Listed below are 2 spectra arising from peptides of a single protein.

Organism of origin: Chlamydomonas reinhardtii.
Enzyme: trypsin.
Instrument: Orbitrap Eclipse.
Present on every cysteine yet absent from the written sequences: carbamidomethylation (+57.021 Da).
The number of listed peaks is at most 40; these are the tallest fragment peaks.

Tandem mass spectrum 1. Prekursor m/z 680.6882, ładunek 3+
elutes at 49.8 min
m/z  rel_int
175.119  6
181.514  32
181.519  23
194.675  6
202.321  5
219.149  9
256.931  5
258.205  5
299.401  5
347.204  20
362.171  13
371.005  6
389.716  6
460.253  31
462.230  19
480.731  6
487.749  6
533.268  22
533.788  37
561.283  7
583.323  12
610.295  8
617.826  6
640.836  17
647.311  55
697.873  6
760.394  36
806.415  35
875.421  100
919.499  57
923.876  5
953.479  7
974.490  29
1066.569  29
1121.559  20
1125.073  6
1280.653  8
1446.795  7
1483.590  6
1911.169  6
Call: LQGHSSPVLFVDLNADATR (prob. 99%)
Peaks accounted for: 875.421 = y8, 919.499 = b9, 647.311 = y6, 533.788 = b10^2, 760.394 = y7, 806.415 = b8, 460.253 = b9^2, 974.490 = y9, 1066.569 = b10, 533.268 = y5, 347.204 = y3, 1121.559 = y10, 462.230 = y4, 640.836 = b12^2, 362.171 = internal FVD, 583.323 = b11^2, 610.295 = b6, 1280.653 = b12, 561.283 = y10^2, 617.826 = y11^2, 175.119 = y1, 487.749 = y9^2

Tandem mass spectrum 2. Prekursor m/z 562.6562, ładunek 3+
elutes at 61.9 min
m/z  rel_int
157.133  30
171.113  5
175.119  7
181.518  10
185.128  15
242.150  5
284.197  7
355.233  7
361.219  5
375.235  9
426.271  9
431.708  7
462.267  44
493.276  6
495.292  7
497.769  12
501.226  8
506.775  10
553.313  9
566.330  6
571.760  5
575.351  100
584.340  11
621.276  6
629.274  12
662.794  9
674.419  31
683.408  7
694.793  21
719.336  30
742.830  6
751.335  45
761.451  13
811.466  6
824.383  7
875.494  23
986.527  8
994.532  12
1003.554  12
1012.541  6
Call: LGLAASAVQNSVLSSIR (prob. 99%)
Peaks accounted for: 575.351 = y5, 462.267 = y4, 674.419 = y6, 157.133 = internal LA-28, 875.494 = y8, 185.128 = internal LA, 761.451 = y7, 1003.554 = y9, 994.532 = b11-18, 584.340 = b7, 375.235 = y3, 426.271 = b5, 986.527 = y9-17, 284.197 = b3, 683.408 = b8, 495.292 = b6-18, 355.233 = b4, 175.119 = y1, 811.466 = b9, 1012.541 = b11, 493.276 = y9-18^2, 566.330 = b7-18, 171.113 = b2, 242.150 = internal GLA

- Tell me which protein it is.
  Ion transport domain-containing protein (CHLRE_02g112200v5, A0A2K3E314).